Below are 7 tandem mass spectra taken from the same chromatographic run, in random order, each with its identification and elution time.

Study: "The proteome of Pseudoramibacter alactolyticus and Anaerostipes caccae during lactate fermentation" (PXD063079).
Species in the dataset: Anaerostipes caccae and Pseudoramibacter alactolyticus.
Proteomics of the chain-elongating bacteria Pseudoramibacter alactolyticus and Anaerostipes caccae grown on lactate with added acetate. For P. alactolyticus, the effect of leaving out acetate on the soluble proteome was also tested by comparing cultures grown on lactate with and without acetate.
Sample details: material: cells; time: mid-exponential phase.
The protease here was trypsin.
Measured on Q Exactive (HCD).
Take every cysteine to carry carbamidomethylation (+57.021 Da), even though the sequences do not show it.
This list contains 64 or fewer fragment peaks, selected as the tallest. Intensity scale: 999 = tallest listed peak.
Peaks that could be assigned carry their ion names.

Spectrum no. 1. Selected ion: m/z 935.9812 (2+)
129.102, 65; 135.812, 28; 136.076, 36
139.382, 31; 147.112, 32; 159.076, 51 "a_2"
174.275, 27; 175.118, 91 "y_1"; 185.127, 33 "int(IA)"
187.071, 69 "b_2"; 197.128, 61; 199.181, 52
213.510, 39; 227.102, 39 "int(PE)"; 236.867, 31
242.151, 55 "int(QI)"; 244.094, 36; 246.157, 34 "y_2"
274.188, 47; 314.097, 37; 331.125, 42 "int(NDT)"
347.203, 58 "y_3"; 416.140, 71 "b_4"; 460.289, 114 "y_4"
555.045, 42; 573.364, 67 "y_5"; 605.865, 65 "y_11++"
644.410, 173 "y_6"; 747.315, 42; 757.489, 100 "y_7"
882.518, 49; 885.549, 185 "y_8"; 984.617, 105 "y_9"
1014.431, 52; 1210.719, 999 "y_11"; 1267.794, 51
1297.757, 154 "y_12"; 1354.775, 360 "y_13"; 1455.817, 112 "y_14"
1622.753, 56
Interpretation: DANDTGSPEVQIAILTAR
Confidence: near certain
Retention time: 47.1 min

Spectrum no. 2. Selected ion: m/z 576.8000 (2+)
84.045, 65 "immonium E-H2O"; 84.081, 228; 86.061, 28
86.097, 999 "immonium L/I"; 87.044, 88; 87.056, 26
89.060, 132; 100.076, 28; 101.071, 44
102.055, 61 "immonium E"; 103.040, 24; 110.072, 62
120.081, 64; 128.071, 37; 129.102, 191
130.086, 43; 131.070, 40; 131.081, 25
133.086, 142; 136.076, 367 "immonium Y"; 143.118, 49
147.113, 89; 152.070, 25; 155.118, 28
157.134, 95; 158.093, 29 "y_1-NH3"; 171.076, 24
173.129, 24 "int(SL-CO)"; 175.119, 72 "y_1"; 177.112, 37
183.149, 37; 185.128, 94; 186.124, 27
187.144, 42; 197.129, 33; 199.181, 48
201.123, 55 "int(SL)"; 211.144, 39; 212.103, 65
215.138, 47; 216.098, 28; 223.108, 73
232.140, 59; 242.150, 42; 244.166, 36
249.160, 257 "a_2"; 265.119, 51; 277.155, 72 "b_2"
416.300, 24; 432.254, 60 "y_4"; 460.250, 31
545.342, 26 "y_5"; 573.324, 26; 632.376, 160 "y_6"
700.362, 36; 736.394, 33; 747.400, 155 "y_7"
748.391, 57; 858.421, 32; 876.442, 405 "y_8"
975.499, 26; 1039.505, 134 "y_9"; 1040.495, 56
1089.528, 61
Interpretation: IYEDSLSGIR
Confidence: near certain
Retention time: 26.4 min

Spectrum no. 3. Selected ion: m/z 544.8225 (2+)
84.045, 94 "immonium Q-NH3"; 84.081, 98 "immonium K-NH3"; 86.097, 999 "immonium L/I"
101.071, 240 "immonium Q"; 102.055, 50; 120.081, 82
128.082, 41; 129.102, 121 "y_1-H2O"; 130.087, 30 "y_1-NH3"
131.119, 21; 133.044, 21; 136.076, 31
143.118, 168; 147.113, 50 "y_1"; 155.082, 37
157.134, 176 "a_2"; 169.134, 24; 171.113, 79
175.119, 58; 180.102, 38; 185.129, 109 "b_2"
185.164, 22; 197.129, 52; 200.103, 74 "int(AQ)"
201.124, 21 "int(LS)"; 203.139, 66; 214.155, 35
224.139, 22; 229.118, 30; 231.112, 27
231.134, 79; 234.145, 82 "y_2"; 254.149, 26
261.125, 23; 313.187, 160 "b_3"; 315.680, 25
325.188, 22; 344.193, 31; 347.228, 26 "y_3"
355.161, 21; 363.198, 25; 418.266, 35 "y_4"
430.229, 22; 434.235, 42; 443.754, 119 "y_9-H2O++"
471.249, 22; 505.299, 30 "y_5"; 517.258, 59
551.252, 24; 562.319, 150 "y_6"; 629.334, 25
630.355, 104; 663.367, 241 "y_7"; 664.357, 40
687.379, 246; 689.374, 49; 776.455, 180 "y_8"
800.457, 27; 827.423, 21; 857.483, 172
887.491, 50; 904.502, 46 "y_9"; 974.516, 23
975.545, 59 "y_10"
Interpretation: LAQLTGSALSK
Confidence: near certain
Retention time: 22.8 min

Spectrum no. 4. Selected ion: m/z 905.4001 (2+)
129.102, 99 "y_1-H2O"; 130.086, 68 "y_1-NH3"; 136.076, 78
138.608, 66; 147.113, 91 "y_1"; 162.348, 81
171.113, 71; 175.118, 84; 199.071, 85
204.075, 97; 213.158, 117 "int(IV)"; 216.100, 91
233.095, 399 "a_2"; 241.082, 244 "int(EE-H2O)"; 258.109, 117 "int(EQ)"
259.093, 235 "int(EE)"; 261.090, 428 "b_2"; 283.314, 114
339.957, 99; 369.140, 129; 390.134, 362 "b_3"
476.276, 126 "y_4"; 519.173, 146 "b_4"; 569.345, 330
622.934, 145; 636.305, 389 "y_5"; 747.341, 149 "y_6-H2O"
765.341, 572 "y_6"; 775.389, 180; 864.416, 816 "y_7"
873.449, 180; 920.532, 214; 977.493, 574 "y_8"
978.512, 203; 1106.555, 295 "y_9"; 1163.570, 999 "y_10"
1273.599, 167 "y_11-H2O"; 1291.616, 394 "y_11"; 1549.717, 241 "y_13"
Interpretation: MEEEQGEIVECSIEK
Confidence: near certain
Retention time: 27.7 min

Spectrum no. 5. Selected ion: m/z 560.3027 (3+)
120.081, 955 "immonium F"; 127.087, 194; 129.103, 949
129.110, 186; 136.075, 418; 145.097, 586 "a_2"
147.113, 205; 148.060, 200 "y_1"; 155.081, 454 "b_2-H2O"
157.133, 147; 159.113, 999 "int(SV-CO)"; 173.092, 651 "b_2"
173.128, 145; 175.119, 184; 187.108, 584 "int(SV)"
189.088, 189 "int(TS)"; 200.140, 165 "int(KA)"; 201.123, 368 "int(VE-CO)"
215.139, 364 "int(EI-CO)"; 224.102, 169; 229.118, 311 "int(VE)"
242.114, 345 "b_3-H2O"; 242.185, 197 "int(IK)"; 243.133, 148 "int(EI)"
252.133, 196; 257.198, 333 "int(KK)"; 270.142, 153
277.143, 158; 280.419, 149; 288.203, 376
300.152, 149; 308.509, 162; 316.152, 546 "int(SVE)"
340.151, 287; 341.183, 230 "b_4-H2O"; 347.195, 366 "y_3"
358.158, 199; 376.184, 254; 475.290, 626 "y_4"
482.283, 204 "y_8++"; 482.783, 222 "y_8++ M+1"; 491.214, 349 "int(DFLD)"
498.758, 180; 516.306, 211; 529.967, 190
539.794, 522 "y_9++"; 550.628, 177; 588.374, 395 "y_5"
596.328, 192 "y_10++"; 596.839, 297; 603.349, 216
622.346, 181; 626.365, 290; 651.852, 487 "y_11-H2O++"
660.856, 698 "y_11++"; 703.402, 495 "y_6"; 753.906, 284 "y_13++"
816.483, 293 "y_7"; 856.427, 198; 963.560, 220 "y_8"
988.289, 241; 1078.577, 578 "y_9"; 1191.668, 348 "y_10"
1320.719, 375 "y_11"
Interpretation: ATSVEIDFLDIKKAE
Confidence: near certain
Retention time: 44.4 min

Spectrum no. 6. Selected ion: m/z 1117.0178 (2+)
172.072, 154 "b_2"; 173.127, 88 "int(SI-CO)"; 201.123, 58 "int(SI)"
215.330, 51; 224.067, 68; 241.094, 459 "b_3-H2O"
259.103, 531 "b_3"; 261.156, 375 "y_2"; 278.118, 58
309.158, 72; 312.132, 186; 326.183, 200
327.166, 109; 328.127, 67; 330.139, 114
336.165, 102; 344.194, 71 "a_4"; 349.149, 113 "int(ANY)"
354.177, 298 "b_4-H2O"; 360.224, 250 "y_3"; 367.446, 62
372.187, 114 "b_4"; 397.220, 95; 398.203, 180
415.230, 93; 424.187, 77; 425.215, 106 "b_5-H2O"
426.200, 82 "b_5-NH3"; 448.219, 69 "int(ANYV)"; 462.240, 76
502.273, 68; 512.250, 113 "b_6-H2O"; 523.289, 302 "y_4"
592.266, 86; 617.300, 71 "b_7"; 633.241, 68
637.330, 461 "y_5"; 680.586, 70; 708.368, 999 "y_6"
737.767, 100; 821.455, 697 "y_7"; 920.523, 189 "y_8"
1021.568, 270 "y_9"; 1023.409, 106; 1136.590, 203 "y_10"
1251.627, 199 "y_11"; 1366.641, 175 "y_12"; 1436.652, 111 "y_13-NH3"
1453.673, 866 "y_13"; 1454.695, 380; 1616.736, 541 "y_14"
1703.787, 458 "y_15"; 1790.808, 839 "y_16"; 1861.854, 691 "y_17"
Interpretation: GNSIASSYSDDDTVIANYVNK
Confidence: near certain
Retention time: 41.0 min

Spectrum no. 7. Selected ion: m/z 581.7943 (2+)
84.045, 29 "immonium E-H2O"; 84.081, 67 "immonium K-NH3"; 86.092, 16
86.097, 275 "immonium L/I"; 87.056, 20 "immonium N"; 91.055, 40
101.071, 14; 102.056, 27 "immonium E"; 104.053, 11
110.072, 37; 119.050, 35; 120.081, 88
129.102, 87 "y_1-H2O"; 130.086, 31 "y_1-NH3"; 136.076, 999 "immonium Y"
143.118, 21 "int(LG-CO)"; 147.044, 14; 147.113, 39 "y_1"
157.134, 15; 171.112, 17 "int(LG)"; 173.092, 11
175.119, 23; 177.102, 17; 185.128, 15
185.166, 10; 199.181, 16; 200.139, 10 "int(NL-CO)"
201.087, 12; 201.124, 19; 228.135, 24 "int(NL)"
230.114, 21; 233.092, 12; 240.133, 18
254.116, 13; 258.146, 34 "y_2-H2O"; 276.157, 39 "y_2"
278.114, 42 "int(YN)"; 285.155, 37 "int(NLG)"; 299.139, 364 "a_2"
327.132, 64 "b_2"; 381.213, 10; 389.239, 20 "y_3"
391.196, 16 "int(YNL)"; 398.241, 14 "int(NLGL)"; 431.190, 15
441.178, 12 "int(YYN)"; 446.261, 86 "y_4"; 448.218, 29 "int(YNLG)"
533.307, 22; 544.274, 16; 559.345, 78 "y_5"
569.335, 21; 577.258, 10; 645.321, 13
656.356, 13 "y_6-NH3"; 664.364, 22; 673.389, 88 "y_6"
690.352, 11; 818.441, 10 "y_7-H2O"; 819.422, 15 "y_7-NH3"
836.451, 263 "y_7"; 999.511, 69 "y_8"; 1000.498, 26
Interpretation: YYYNLGLEK
Confidence: near certain
Retention time: 32.4 min